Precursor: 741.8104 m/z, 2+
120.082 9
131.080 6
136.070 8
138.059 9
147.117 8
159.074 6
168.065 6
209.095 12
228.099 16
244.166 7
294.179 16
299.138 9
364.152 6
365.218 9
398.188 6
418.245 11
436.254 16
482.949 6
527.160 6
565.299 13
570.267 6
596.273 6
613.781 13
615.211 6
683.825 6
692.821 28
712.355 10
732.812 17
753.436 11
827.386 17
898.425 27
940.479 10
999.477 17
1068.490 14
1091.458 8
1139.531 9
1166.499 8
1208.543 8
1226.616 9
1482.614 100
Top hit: SASAS[Phospho]TADFEAAFK - highly likely; SAS[Phospho]ASTADFEAAFK - less likely
The site of the modification is ambiguous.
PTMs: phosphorylation on S5
Precursor mass error: -0.9 ppm
Explained intensity: 74%
Observed mass: 1481.606 Da
Order not fixed by the main ion series: S1-A2, S3-A4, F13-K14
Annotated peaks (first sequence):
imm F: 120.08
a2: 131.08
b2: 159.07
b3-H2O: 228.10
y2: 294.18
b4-H2O: 299.14
y3: 365.22
y4-H2O: 418.25
y4: 436.25
y5: 565.30
y11-H3PO4++: 570.27
y12-H3PO4++: 613.78
precursor-H3PO4++: 692.82
y6: 712.36
precursor-H2O++: 732.81
y7: 827.39
y8: 898.43
y9: 999.48
y10-H3PO4: 1068.49
b12-H3PO4: 1091.46
y11-H3PO4: 1139.53
y10: 1166.50
precursor: 1482.61

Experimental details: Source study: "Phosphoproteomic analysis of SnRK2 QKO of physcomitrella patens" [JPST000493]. Sample details: organism: Physcomitrella patens. Digested with trypsin. Which instrument? TripleTOF 5600.